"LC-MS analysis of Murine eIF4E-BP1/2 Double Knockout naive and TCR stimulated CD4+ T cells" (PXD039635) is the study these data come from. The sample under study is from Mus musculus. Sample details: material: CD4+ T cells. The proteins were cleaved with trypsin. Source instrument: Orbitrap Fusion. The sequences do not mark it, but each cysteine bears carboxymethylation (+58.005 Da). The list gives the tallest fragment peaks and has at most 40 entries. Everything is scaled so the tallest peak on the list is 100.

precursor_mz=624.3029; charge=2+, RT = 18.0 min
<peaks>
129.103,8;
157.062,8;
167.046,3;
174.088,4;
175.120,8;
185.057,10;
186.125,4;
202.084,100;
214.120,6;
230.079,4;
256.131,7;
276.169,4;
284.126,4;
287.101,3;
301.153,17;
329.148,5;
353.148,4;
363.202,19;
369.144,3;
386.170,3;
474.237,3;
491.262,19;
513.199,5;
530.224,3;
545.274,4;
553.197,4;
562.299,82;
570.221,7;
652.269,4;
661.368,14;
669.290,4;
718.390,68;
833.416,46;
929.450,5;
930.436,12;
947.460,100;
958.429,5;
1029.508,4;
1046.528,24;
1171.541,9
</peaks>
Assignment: SNVNDGVAQSTR (prob. 99%)
Elemental formula: C48H82N18O21
Intensity explained: 92%
Bonds covered: 10 of 11
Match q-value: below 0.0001
Protein's organism: Mus musculus
Order not fixed by the main ion series: S1-N2
Labelled peaks: 174.088 is a2, 175.120 is y1, 185.057 is b2-NH3, 186.125 is int NV-CO, 202.084 is b2, 214.120 is int NV, 230.079 is int ND, 276.169 is y2, 284.126 is b3-NH3, 287.101 is int NDG, 301.153 is b3, 329.148 is int VND, 363.202 is y3, 386.170 is int VNDG, 474.237 is y9 2+, 491.262 is y4, 513.199 is b5-NH3, 530.224 is b5, 545.274 is y5-NH3, 562.299 is y5, 570.221 is b6-NH3, 661.368 is y6, 669.290 is b7-NH3, 718.390 is y7, 833.416 is y8, 929.450 is y9-H2O, 930.436 is y9-NH3, 947.460 is y9, 1029.508 is y10-NH3, 1046.528 is y10